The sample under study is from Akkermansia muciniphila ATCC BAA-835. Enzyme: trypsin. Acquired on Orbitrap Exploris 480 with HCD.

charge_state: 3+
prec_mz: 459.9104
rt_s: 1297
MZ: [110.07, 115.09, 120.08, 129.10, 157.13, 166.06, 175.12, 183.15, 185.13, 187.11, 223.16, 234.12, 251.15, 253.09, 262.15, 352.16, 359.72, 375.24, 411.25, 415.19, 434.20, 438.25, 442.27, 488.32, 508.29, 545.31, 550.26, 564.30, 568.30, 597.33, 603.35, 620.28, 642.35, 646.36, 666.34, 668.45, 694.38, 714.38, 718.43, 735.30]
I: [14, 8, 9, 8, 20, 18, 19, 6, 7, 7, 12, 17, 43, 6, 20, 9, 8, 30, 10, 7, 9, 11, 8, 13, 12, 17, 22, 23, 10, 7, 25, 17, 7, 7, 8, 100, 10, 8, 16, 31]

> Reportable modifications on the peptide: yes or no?
None.

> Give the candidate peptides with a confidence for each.
TPHDVPQDILSR
ID confidence: very high
Next best: -

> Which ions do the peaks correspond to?
175.12 is y1, 262.15 is y2, 375.24 is y3, 488.32 is y4, 603.35 is y5, 550.26 is b5, 714.38 is y6-17, 352.16 is HDV internal, 110.07 is imm(H)

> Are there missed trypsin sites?
No missed sites.

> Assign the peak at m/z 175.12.
m/z: 175.12 | Ion: y1 | Description: the last residue (R), charge 1+

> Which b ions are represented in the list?
b5.